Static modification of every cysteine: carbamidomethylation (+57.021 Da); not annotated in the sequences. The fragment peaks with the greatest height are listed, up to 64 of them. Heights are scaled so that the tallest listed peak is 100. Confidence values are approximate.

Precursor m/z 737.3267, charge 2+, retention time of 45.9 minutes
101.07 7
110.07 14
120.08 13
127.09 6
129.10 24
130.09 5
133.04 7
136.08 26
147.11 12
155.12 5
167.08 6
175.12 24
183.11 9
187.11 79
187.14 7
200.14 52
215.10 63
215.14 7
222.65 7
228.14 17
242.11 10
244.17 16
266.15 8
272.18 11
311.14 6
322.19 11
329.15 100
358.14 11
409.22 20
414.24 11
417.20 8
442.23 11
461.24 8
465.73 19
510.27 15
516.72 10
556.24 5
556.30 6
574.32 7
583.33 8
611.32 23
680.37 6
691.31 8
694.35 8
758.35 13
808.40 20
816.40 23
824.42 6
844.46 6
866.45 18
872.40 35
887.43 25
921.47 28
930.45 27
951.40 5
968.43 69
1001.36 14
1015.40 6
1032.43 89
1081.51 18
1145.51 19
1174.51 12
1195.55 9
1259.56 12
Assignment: DVNICNM[Oxidation]TTSFR (0.99)
Mods: oxidation on M7
Formula: C59H96N18O22S2
Explained intensity: 64%
Cleavages seen: 10 of 11
Organism: Homo sapiens
Neutral mass: 1472.639 Da
Residues whose order the peaks leave open: D1-V2
Matched peaks: 175.12: y1 +R | 322.19: y2 +F | 409.22: y3 +S | 510.27: y4 +T | 611.32: y5 +T | 758.35: y6 +M[Oxidation] | 872.40: y7 +N | 1032.43: y8 +C | 516.72: y8^2 | 1145.51: y9 +I | 1259.56: y10 +N | 215.10: b2 +DV | 329.15: b3 +N | 442.23: b4 +I | 694.35: y6-64 | 808.40: y7-64 | 968.43: y8-64 | 1015.40: y8-17 | 1081.51: y9-64 | 1195.55: y10-64 | 311.14: b3-18 | 187.11: a2 | 414.24: a4 | 200.14: internal NI-28 | 228.14: internal NI | 120.08: imm(F) | 133.04: imm(C(cam))

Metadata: This one is from Homo sapiens. Sample details: material: bladder tissue; method: LC-MS/MS, Q Exactive HF. Proteins were digested with trypsin. Precursor fragmentation: HCD.